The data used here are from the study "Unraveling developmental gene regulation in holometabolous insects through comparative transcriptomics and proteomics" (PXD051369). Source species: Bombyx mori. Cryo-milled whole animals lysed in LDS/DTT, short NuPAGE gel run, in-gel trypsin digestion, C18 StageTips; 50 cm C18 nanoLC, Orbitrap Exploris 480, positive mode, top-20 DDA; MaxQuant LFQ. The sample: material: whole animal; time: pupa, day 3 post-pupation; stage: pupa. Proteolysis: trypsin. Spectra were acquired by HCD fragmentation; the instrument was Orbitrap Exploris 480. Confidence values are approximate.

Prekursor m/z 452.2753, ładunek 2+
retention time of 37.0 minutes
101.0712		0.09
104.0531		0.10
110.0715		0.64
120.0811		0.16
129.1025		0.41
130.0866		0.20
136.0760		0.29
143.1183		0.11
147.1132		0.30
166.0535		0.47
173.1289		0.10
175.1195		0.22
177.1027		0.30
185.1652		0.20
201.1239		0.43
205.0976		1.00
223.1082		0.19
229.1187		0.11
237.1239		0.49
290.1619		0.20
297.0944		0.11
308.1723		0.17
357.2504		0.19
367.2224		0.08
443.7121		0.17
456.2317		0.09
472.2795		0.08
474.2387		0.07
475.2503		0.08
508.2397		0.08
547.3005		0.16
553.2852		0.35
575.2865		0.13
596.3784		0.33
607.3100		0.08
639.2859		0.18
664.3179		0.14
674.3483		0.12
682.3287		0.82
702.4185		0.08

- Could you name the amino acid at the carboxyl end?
  Lysine, i.e. K.

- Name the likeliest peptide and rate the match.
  {"GIHPAAPLK": "high, 99%"}

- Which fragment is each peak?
  * 110.0715 = imm H
* 129.1025 = y1-H2O
* 130.0866 = y1-NH3
* 143.1183 = a2
* 147.1132 = y1
* 290.1619 = b3-H2O
* 308.1723 = b3
* 357.2504 = y3
* 367.2224 = y7^2+
* 547.3005 = b6
* 596.3784 = y6

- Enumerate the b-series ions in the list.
  b3 and b6.

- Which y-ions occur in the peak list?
  y1, y3, y6 and y7.